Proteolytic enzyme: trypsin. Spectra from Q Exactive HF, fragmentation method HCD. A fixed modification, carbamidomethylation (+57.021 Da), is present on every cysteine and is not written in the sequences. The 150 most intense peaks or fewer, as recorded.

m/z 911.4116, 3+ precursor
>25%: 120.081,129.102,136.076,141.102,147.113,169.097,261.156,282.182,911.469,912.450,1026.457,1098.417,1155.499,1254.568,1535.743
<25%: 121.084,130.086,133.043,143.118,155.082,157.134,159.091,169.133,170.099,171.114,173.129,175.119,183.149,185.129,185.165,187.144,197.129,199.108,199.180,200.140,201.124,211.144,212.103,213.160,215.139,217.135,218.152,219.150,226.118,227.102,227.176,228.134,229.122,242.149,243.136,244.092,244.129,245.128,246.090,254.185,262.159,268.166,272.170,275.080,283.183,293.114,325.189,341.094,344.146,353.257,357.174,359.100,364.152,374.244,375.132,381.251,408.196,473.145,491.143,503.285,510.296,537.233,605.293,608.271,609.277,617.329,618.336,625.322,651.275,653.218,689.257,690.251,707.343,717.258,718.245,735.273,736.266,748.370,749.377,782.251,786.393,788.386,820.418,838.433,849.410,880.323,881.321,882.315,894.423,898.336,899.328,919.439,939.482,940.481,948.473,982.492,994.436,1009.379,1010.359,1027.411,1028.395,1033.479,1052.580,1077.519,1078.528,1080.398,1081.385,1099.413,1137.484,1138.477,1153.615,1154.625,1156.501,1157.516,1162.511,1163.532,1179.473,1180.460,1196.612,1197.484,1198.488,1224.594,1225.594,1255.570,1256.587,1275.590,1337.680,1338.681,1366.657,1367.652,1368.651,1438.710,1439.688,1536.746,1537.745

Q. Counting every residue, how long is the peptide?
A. Length: 23 residues.

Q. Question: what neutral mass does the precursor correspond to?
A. First m/z − 1.00728, then × 3: 2731.213 Da.

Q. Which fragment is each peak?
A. 169.097: int PA | 120.081: Imm-F | 136.076: Imm-Y | 282.182: int PAI | 1155.499: y9 | 141.102: int PA-CO | 129.102: y1-H2O | 261.156: y2 | 1254.568: y10 | 1535.743: y13 | 1026.457: y8 | 147.113: y1 | 1098.417: b9 | 1156.501: y9 M+1 | 1536.746: y13 M+1 | 1255.570: y10 M+1 | 617.329: y5 | 748.370: y6 | 537.233: int PFYE | 1197.484: b10 | 608.271: int PFYEA | 735.273: b6 | 625.322: int PAIVED | 185.165: int IV-CO | 1367.652: y11 | 881.321: b7-NH3 | 898.336: b7 | 293.114: int YE | 244.092: int NE | 130.086: y1-NH3 | 1099.413: b9 M+1 | 381.251: int VPAI | 717.258: b6-H2O | 374.244: y3 | 245.128: int PF | 213.160: int IV | 707.343: int PFYEAV | 217.135: int PF-CO | 1198.488: b10 M+1 | 1081.385: b9-NH3 | 1537.745: y13 M+2 | 718.245: b6-NH3 | 473.145: b4-H2O | 503.285: y4 | 212.103: int NP | 749.377: y6 M+1 | 1368.651: y11 M+1 | 133.043: Imm-C(cam) | 143.118: int AV-CO | 228.134: int IN | 197.129: int VP | 275.080: int CN | 1009.379: b8-H2O | 169.133: int VP-CO | 375.132: int MNE | 157.134: int AI-CO | 171.114: int AV | 185.129: int AI | 268.166: int AVP | 364.152: int YEA | 1080.398: b9-H2O | 244.129: y2-NH3 | 880.323: b7-H2O | 1010.359: b8-NH3 | 510.296: int PAIVE | 1438.710: y12 | 246.090: int MN | 344.146: int VED | 1180.460: b10-NH3 | 1137.484: y9-H2O | 283.183: int PAI M+1 | 618.336: y5 M+1 | 359.100: b3-H2O | 1138.477: y9-H2O M+1 | 262.159: y2 M+1 | 1179.473: b10-H2O | 609.277: int PFYEA M+1 | 170.099: int PA M+1 | 243.136: y4-H2O++ | 200.140: int IN-CO | 121.084: Imm-F M+1

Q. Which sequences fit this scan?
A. {"ESCNPFYEAVPAIVEDYMNEINK": "99%"}